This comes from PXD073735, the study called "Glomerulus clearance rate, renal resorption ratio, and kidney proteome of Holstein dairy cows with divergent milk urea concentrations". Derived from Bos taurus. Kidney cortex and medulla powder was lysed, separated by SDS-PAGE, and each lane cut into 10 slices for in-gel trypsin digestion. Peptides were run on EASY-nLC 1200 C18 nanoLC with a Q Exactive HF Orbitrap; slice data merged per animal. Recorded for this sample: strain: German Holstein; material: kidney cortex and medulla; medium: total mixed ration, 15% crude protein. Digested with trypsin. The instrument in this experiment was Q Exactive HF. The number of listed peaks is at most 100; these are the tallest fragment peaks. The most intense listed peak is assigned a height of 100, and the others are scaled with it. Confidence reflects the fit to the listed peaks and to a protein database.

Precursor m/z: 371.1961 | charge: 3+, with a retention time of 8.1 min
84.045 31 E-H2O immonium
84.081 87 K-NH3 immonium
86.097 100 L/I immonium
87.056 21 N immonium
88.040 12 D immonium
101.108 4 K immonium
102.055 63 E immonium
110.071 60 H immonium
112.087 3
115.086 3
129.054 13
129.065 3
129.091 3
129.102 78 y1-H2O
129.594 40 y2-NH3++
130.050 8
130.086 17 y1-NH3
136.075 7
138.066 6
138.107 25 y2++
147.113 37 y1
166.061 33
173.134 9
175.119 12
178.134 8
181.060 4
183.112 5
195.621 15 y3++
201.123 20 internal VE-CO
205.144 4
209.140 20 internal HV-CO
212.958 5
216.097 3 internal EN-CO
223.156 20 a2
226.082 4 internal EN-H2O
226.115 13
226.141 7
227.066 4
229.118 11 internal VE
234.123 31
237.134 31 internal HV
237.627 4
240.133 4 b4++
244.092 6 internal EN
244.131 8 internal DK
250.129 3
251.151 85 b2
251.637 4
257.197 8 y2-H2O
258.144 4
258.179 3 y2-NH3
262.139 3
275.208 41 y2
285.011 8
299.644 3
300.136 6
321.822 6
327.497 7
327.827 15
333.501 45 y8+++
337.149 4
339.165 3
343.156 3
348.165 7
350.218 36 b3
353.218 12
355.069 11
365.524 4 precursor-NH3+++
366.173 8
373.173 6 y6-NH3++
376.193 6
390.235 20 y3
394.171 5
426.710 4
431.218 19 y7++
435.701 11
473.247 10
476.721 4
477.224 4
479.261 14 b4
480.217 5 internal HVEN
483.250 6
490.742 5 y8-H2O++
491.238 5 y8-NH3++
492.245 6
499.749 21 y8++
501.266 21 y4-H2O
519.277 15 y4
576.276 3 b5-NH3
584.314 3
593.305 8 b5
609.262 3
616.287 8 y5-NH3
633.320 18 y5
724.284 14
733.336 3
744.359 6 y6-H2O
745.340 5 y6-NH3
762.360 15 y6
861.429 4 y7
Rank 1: LHVENEDKK
Reliability: high, 99%
Competing matches: none
Mods: none; Chemical formula: C47H78N14O17; Calculated mass: 1110.5669 Da; Precursor mass error: -0.4 ppm; Explained intensity: 75%; Source protein: Coatomer subunit delta (ARCN1, P53619); Location: 315-323; Precursor neutral mass: 1110.566 Da